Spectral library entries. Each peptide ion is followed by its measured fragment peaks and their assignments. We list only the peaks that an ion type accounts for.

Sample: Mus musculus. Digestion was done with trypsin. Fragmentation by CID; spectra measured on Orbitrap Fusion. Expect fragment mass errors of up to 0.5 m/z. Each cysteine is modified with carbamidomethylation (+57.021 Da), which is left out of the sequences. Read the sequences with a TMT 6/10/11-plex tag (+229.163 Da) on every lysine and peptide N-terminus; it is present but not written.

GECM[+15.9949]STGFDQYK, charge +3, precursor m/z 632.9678
peak(359.31, 72) = y1-NH3;
peak(376.47, 698) = y1;
peak(377.38, 174) = y1 isotope;
peak(447.36, 111) = b6-H2O 2+;
peak(493.91, 90) = y6 2+;
peak(539.41, 359) = y2;
peak(540.49, 121) = y2 isotope;
peak(544.47, 111) = y7 2+;
peak(558.49, 227) = b8 2+;
peak(588.01, 68) = y8 2+;
peak(667.51, 135) = y3;
peak(680.19, 287) = b10 2+;
peak(761.81, 999) = b11 2+;
peak(782.48, 120) = y4;
peak(783.42, 47) = y4 isotope;
peak(968.37, 78) = b7;
peak(969.39, 50) = b7 isotope
Match probability: 99%

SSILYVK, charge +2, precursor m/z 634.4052
peak(376.39, 949) = y1 or a2;
peak(404.36, 345) = b2;
peak(475.42, 508) = y2;
peak(476.35, 100) = y2 isotope;
peak(489.37, 287) = a3;
peak(499.42, 103) = b3-H2O;
peak(517.39, 915) = b3;
peak(518.42, 193) = b3 isotope;
peak(625.51, 999) = parent-H2O 2+;
peak(638.47, 611) = y3;
peak(639.63, 134) = y3 isotope;
peak(751.51, 827) = y4;
peak(752.49, 181) = y4 isotope;
peak(793.50, 512) = b5;
peak(794.56, 128) = b5 isotope;
peak(864.51, 204) = y5 or a6;
peak(951.69, 246) = y6;
peak(952.68, 94) = y6 isotope
Match probability: 99%